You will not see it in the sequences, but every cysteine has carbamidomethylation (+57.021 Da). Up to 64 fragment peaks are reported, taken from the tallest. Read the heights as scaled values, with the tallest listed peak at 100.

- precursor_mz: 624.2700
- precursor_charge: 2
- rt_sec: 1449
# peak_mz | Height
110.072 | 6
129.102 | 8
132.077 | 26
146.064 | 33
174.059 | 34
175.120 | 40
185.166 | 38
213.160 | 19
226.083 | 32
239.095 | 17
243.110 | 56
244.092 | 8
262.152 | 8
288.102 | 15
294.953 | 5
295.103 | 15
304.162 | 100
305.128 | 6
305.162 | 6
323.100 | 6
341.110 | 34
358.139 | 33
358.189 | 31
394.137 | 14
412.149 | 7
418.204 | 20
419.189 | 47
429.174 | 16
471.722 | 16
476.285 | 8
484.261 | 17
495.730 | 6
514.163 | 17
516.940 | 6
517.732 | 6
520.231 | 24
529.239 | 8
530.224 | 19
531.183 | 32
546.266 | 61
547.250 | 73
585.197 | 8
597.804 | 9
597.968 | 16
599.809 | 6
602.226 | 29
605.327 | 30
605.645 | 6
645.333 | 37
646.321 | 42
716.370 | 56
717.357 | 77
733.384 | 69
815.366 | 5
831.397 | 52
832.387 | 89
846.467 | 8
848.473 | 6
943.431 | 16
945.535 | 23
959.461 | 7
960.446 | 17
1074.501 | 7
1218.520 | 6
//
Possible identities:
1) [+43.0058]-MNQDAVQNER 0.90
Calculated mass: 1246.5360 Da
Mass error: -8.5 ppm
Matched intensity: 28%
Bond coverage: 8 of 9
Protein match: Photoreceptor-specific nuclear receptor (NR2E3, Q9Y5X4)
Residues: 113-122
Organism: Homo sapiens
Stretches of unproven order: M1-N2
Identified fragments:
mz,ion
175.120,y1 +R
304.162,y2 +E
418.204,y3 +N
546.266,y4 +Q
645.333,y5 +V
716.370,y6 +A
831.397,y7 +D
959.461,y8 +Q
529.239,y4-NH3
471.722,y8-NH3²⁺
358.139,int NQD
429.174,int NQDA

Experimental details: Derived from Homo sapiens. Peptide fragmentation: HCD.